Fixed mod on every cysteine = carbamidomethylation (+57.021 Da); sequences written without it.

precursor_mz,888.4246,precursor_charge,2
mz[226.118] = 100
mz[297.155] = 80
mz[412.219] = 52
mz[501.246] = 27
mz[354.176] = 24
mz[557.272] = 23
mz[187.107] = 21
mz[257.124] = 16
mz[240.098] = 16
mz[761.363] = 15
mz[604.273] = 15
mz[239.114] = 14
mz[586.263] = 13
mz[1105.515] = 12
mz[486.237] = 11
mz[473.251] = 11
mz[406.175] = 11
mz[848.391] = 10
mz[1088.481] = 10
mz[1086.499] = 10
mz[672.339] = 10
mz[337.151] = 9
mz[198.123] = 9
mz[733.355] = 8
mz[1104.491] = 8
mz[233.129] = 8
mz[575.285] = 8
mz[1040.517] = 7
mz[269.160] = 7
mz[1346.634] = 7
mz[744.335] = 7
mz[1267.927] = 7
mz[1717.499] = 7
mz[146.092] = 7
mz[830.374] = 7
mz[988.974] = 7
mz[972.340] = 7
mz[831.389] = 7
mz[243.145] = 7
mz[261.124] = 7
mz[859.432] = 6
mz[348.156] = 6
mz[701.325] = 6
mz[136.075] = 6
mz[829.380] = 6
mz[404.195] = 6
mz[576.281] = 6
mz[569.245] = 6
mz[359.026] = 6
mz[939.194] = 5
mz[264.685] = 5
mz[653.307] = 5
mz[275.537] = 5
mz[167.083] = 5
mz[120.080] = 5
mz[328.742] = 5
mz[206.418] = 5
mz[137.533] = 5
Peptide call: QQPSYPQQFPYPQAP - 0.99
Chemical formula: C83H114N20O24
Theoretical neutral mass: 1774.8315 Da
Matched intensity: 56%
Bond coverage: 9 of 14
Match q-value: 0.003
Protein match: Lysyl oxidase homolog 1 (LOXL1, Q08397)
Position in protein: 169-183
Protein's organism: Homo sapiens
Observed mass: 1774.835 Da
Residues the ladder does not order: S4-Y5, Q8-F9, P12-Q13, A14-P15
Peak labels: 297.155 y3-H2O; 412.219 y4; 501.246 PQQF internal; 354.176 b3; 557.272 PYPQA internal; 187.107 y2; 257.124 b2; 240.098 b2-NH3; 761.363 PQQFPY internal; 604.273 b5; 239.114 b2-H2O; 586.263 b5-H2O; 486.237 PYPQ internal; 1086.499 b9-H2O; 672.339 y6; 337.151 b3-NH3; 575.285 y5; 1346.634 b11-H2O; 348.156 PSY internal; 701.325 b6; 136.075 imm. Y; 829.380 b7; 404.195 QQF internal; 576.281 a5; 120.080 imm. F

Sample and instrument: Sample organism: Homo sapiens. The sample: material: atrial amyloid fibril water extract; clinical group: atrial fibrillation with isolated atrial amyloidosis; extract: water extract of fibrils, trypsin digest. Cleavage enzyme: trypsin. Fragmentation by HCD; spectra measured on Q Exactive HF.